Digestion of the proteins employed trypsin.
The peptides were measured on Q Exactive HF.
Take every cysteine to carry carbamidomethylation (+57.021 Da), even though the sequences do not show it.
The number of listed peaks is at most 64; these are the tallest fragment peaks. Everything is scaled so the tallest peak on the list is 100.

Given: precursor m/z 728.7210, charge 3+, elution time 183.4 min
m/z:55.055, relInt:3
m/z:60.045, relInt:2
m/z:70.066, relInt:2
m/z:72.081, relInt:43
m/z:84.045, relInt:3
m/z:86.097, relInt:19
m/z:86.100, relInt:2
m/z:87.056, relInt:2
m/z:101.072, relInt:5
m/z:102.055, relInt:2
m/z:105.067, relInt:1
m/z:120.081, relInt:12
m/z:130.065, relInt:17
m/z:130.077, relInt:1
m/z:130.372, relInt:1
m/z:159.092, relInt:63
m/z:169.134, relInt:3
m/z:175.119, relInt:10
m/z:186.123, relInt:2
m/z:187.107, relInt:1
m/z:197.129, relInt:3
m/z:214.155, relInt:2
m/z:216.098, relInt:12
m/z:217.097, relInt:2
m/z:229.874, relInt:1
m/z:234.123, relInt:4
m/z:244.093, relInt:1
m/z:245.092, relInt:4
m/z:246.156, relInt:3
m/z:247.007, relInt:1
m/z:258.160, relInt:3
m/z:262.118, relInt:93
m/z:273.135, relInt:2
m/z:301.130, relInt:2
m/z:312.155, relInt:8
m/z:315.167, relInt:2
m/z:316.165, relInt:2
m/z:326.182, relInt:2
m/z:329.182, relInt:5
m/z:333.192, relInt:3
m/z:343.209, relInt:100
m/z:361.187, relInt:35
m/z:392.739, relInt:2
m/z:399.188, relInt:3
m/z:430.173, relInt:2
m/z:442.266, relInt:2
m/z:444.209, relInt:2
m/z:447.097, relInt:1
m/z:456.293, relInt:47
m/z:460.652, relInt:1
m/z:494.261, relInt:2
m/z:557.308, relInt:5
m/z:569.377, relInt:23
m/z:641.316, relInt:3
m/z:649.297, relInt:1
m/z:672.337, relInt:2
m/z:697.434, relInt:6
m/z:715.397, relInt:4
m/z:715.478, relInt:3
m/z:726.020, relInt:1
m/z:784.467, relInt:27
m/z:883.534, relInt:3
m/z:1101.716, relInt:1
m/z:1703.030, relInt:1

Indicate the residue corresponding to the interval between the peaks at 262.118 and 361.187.
Peak-to-peak difference 99.069; matches valine (V), residue mass 99.068.

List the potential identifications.
FNVPVDSIENWVSQLLPAR
P(correct): 99%

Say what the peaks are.
343.209 [y3+], 262.118 [b2+], 159.092 [immonium W], 456.293 [y4+], 72.081 [immonium V], 361.187 [b3+], 784.467 [y7+], 569.377 [y5+], 86.097 [immonium L/I], 216.098 [SQ internal], 120.081 [immonium F], 175.119 [y1+], 312.155 [PVD internal], 697.434 [y6+], 101.072 [immonium Q], 329.182 [SQL internal], 557.308 [b5+], 245.092 [b2-NH3+], 234.123 [a2+], 197.129 [VP internal], 333.192 [a3+], 883.534 [y8+], 169.134 [VP-CO internal], 246.156 [y2+], 399.188 [PVDS internal], 641.316 [PVDSIE internal], 84.045 [immonium E-H2O], 102.055 [immonium E], 273.135 [NW-CO internal], 326.182 [y3-NH3+], 672.337 [b6+], 301.130 [NW internal], 70.066 [immonium P], 87.056 [immonium N], 60.045 [immonium S], 392.739 [y7++], 430.173 [ENW internal], 315.167 [VSQ internal], 444.209 [SIEN internal], 442.266 [SQLL internal], 187.107 [VS internal], 244.093 [EN internal]

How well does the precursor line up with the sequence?
The calculated value is m/z 728.7198, and the resulting error is +1.7 ppm.